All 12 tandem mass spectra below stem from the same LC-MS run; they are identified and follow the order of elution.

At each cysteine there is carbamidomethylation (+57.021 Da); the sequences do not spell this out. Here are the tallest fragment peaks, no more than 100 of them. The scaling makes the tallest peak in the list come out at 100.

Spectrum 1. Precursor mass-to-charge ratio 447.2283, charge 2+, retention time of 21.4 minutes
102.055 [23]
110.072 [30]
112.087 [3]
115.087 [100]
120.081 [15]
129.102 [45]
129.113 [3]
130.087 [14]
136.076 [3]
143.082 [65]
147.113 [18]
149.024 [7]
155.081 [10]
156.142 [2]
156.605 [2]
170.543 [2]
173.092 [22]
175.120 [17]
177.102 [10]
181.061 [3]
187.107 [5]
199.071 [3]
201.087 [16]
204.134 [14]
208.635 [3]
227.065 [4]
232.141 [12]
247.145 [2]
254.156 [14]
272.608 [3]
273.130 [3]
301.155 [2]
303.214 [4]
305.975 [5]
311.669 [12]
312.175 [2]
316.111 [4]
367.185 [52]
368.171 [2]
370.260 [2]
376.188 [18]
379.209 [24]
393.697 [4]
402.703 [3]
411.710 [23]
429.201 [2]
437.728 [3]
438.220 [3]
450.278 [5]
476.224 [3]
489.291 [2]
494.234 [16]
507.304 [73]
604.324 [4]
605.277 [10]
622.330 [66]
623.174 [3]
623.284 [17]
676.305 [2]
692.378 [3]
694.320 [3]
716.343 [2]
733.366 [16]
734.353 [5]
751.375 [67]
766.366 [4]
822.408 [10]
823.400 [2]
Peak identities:
mz,ion
147.113,y1 +K
303.214,y2 +R
450.278,y3 +F
507.304,y4 +G
254.156,y4 2+
622.330,y5 +D
311.669,y5 2+
751.375,y6 +E
376.188,y6 2+
822.408,y7 +A
411.710,y7 2+
143.082,b2 +AA
129.102,y1-H2O
130.087,y1-NH3
489.291,y4-H2O
604.324,y5-H2O
733.366,y6-H2O
734.353,y6-NH3
367.185,y6-H2O 2+
402.703,y7-H2O 2+
115.087,a2
438.220,p-H2O 2+
173.092,int(AE-CO)
201.087,int(AE)
476.224,int(DGFR)
102.055,E immonium
112.087,R-NH3 immonium
120.081,F immonium
129.113,R immonium
Top hit: AAEDGFRK
Confidence: 99%
Calculated monoisotopic mass: 892.4403 Da
Cleavages seen: 7 of 7
Source protein: Protein kinase C and casein kinase substrate in neurons protein 3 (PACSIN3, Q9UKS6)

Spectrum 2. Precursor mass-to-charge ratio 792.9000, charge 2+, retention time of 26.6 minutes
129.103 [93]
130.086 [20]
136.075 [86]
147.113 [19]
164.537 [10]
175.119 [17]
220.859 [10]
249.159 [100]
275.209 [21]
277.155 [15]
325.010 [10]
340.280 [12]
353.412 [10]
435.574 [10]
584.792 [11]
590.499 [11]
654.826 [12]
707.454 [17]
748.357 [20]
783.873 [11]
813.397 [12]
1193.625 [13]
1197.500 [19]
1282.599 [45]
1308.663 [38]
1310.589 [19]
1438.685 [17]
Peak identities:
mz,ion
147.113,y1 +K
275.209,y2 +K
707.454,y5 +RYI
1193.625,y9
1308.663,y10 +D
654.826,y10 2+
277.155,b2 +YI
1197.500,b9
1310.589,b10 +I
1438.685,b11 +K
129.103,y1-H2O
130.086,y1-NH3
249.159,a2
1282.599,a10
136.075,Y immonium
Top hit: YIDENQDRYIKK
Confidence: 90%
Calculated monoisotopic mass: 1583.7944 Da
Cleavages seen: 6 of 11
Source protein: Cytosolic non-specific dipeptidase (CNDP2, Q96KP4)

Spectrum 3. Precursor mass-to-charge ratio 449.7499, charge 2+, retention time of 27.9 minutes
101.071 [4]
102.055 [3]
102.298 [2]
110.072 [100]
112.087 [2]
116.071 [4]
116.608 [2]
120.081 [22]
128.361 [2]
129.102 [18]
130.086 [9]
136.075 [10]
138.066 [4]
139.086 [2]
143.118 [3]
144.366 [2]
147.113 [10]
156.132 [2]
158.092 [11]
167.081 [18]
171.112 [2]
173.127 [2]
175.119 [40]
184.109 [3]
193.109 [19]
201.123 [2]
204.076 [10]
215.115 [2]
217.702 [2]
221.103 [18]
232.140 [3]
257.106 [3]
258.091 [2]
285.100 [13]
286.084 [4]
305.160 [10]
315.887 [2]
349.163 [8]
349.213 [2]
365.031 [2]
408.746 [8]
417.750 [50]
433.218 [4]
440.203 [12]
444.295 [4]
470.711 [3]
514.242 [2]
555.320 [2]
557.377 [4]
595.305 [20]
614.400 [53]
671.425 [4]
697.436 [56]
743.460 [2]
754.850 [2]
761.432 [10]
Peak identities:
mz,ion
175.119,y1 +R
232.140,y2 +G
444.295,y4 +LV
557.377,y5 +L
614.400,y6 +G
761.432,y7 +M[Oxidation]
285.100,b2 +HM[Oxidation]
158.092,y1-NH3
215.115,y2-NH3
697.436,y7-CH4SO
221.103,b2-CH4SO
257.106,a2
417.750,p-CH4SO 2+
110.072,H immonium
112.087,R-NH3 immonium
Top hit: HM[Oxidation]GLLVGR
Confidence: 99%
Calculated monoisotopic mass: 897.4855 Da
Cleavages seen: 6 of 7
Source protein: Alanine--glyoxylate aminotransferase 2, mitochondrial (AGXT2, Q9BYV1)

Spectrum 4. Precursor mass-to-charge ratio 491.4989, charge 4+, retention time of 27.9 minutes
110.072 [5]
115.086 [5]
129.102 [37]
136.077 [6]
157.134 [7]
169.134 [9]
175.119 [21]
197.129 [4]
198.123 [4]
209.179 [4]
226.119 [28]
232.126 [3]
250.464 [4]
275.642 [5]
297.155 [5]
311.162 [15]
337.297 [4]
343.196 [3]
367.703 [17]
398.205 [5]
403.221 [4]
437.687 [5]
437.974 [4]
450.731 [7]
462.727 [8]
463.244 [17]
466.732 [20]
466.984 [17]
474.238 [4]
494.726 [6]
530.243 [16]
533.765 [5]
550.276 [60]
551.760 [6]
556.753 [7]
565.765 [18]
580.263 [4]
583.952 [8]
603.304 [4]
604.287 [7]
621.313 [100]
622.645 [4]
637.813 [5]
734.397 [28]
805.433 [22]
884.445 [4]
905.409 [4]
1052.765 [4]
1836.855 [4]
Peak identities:
mz,ion
175.119,y1 +R
463.244,y3 +CK
232.126,y3 2+
550.276,y4 +S
275.642,y4 2+
621.313,y5 +A
311.162,y5 2+
734.397,y6 +I
367.703,y6 2+
805.433,y7 +A
403.221,y7 2+
466.732,y17 4+
197.129,b2 +VP
603.304,y5-H2O
604.287,y5-NH3
169.134,a2
198.123,int(PQ-CO)
226.119,int(PQ)
297.155,int(PQA)
343.196,int(AIAS)
398.205,int(PQAT)
466.984,y17 4+ isotope
Top hit: VPQATKAEM[Oxidation]DAAIASCKR
Confidence: 90%
Calculated monoisotopic mass: 1961.9663 Da
Cleavages seen: 8 of 17
Source protein: Methylmalonate-semialdehyde/malonate-semialdehyde dehydrogenase [acylating], mitochondrial (ALDH6A1, Q02252)

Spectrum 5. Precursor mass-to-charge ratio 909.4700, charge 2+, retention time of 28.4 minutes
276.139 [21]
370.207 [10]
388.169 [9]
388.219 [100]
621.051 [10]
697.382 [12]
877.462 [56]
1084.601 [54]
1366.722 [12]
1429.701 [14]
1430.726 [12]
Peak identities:
mz,ion
388.219,y4
1084.601,y10
1429.701,y13 +TED
276.139,b2 +M[Oxidation]K
1430.726,b12
370.207,y4-H2O
1366.722,b12-CH4SO
Top hit: M[Oxidation]KLTEDPEKQTLPGSK
Confidence: 90%
Calculated monoisotopic mass: 1816.9241 Da
Cleavages seen: 4 of 15
Source protein: Nicotinate phosphoribosyltransferase (NAPRT, Q6XQN6)

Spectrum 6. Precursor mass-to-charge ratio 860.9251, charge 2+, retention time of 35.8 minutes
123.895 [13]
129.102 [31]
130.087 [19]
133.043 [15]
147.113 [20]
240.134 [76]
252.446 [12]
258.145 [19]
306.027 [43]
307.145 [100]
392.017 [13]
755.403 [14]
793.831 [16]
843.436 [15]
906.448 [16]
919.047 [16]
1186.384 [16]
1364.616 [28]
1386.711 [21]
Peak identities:
mz,ion
147.113,y1 +K
307.145,y2 +C
258.145,b3 +GTV
843.436,b8
129.102,y1-H2O
130.087,y1-NH3
240.134,b3-H2O
133.043,C(cam) immonium
Top hit: GTVVTNDRWGAGSICK
Confidence: 90%
Calculated monoisotopic mass: 1719.8363 Da
Cleavages seen: 4 of 15
Source protein: Plasma alpha-L-fucosidase (FUCA2, Q9BTY2)

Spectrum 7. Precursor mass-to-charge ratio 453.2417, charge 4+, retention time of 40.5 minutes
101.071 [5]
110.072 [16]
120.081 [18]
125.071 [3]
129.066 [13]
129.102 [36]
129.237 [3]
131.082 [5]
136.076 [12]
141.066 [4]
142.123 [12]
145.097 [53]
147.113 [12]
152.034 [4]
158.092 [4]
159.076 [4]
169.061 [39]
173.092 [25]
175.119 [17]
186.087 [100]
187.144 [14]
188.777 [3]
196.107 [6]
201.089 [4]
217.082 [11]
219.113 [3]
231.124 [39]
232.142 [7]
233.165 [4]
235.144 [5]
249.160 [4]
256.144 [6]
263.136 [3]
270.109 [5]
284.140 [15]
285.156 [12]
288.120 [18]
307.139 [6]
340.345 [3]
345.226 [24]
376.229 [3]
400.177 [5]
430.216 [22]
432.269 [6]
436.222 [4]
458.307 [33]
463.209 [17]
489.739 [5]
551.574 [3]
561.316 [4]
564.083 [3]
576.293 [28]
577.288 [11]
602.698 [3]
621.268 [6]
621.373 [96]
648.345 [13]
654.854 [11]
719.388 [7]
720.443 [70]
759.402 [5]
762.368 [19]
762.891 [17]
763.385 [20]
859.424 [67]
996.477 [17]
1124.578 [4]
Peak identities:
mz,ion
175.119,y1 +R
463.209,y3 +CQ
576.293,y4 +I
762.368,y5 +W
859.424,y6 +P
430.216,y6 2+
996.477,y7 +H
1124.578,y8 +K
654.854,y10 2+ +AL
762.891,y12 2+ +SE
158.092,y1-NH3
187.144,a2
270.109,int(ASE-H2O)
288.120,int(ASE)
101.071,Q immonium
110.072,H immonium
Top hit: ITASEALKHPWICQR
Confidence: 99%
Calculated monoisotopic mass: 1808.9356 Da
Cleavages seen: 9 of 14
Source protein: Calcium/calmodulin-dependent protein kinase type II subunit delta (CAMK2D, Q13557)
Probable second peptide in the scan: GQVYILGR (2+, m/z 453.26): b2 186.087, y2 232.142, b3 285.156, y3 345.226, y4 458.307, y5 621.373, y6 720.443

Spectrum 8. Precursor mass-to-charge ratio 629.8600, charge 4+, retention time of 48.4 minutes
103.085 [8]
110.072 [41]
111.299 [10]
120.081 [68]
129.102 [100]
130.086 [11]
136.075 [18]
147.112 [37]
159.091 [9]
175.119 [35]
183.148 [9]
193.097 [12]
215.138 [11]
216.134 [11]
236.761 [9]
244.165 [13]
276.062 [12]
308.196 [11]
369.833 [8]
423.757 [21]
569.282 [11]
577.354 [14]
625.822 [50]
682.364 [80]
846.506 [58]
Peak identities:
mz,ion
147.112,y1 +K
846.506,y7
423.757,y7 2+
577.354,y10 2+ +PPL
216.134,b2 +SK
569.282,b10 2+
625.822,b11 2+ +L
682.364,b12 2+ +I
129.102,y1-H2O
130.086,y1-NH3
308.196,int(IPP)
110.072,H immonium
120.081,F immonium
Top hit: SKLEESQPTHLIPPLPEKFVVK
Confidence: 90%
Calculated monoisotopic mass: 2515.4050 Da
Cleavages seen: 6 of 21
Source protein: Sorting nexin-30 (SNX30, Q5VWJ9)

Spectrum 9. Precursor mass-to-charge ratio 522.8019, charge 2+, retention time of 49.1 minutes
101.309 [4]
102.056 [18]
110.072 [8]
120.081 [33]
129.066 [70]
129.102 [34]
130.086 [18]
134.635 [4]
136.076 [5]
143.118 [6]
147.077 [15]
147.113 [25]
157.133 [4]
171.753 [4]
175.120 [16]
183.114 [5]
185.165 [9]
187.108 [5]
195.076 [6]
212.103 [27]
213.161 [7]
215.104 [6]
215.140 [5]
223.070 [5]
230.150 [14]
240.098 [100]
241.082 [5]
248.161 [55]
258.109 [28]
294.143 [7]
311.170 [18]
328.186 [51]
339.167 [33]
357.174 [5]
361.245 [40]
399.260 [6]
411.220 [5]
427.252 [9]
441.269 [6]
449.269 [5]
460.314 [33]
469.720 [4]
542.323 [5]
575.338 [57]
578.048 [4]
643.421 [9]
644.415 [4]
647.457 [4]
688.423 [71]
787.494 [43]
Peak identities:
mz,ion
147.113,y1 +K
248.161,y2 +T
361.245,y3 +L
460.314,y4 +V
575.338,y5 +D
688.423,y6 +L
787.494,y7 +V
258.109,b2 +EQ
357.174,b3 +V
129.102,y1-H2O
130.086,y1-NH3
230.150,y2-H2O
449.269,y8-H2O 2+
240.098,b2-H2O
241.082,b2-NH3
339.167,b3-H2O
102.056,a1
185.165,int(VL-CO)
187.108,int(DV-CO)
213.161,int(VL)
215.104,int(DV)
215.140,int(LT)
328.186,int(VLD)
427.252,int(VLDV)
441.269,int(LDVL)
Top hit: EQVLDVLTK
Confidence: 99%
Calculated monoisotopic mass: 1043.5863 Da
Cleavages seen: 7 of 8
Source protein: NAD-capped RNA hydrolase NUDT12 (NUDT12, Q9BQG2)

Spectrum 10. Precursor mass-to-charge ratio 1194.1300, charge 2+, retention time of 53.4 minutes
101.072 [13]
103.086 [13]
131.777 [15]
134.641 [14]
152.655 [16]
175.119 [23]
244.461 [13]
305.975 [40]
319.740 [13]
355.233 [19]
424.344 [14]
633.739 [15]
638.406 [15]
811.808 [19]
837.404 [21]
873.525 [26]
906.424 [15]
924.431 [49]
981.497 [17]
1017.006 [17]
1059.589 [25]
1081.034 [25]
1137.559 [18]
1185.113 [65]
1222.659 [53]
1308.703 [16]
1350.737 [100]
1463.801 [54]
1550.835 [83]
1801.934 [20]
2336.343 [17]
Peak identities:
mz,ion
175.119,y1 +R
873.525,y8
1059.589,y10 +SV
1222.659,y11 +Y
1350.737,y13 +GA
1463.801,y14 +L
1550.835,y15 +S
1801.934,y18 +GGH
981.497,y19 2+ +C
1017.006,y20 2+ +A
1081.034,y21 2+ +Q
1137.559,y22 2+ +L
355.233,b3 +ILQ
837.404,b8
924.431,b9 +S
906.424,b9-H2O
1185.113,p-H2O 2+
101.072,Q immonium
Top hit: ILQACGGHSLGAYSVSSGIQLIR
Confidence: 90%
Calculated monoisotopic mass: 2386.2427 Da
Cleavages seen: 12 of 22
Source protein: Alanine aminotransferase 1 (GPT, P24298)

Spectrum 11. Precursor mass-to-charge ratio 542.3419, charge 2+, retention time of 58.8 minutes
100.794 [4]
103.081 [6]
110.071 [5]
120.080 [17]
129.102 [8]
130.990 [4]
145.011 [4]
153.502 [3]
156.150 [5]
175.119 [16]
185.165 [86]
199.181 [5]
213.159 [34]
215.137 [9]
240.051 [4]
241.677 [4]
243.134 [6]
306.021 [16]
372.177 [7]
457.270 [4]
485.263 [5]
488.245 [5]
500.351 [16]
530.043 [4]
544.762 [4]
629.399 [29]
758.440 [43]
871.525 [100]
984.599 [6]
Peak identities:
mz,ion
175.119,y1 +R
500.351,y4 +LIV
629.399,y5 +E
758.440,y6 +E
871.525,y7 +L
984.599,y8 +I
213.159,b2 +VI
185.165,a2
215.137,int(LE-CO)
243.134,int(LE)
372.177,int(LEE)
485.263,int(ILEE)
Top hit: VILEELIVR
Confidence: 99%
Calculated monoisotopic mass: 1082.6699 Da
Cleavages seen: 6 of 8
Source protein: UDP-glucuronosyltransferase 2A3 (UGT2A3, Q6UWM9)

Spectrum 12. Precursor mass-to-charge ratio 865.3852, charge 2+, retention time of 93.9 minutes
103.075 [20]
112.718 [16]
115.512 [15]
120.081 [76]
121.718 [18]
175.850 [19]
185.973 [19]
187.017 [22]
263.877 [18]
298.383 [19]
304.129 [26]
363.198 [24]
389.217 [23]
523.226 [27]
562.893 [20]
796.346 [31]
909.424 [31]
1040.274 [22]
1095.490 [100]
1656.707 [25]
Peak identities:
mz,ion
363.198,y3 +TSR
523.226,y4 +C
796.346,y6 +CL
909.424,y7 +I
1095.490,y9 +GE
304.129,b3-H2O
120.081,F immonium
Top hit: SSFANQGEICLCTSR
Confidence: 90%
Calculated monoisotopic mass: 1728.7560 Da
Cleavages seen: 5 of 14
Source protein: 2-aminomuconic semialdehyde dehydrogenase (ALDH8A1, Q9H2A2)

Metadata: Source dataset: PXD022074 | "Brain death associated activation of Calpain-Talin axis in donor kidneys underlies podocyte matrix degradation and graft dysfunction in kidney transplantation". Derived from Homo sapiens. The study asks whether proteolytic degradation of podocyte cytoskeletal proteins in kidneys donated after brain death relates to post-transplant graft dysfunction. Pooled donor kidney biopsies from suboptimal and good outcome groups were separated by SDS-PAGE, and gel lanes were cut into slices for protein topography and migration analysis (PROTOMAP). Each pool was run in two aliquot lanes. The sample: run type: fraction series; material: kidney cortex biopsy, pooled; fraction: gel slice 13. Proteins were cut into peptides with trypsin. The mass spectrometer was Q Exactive HF.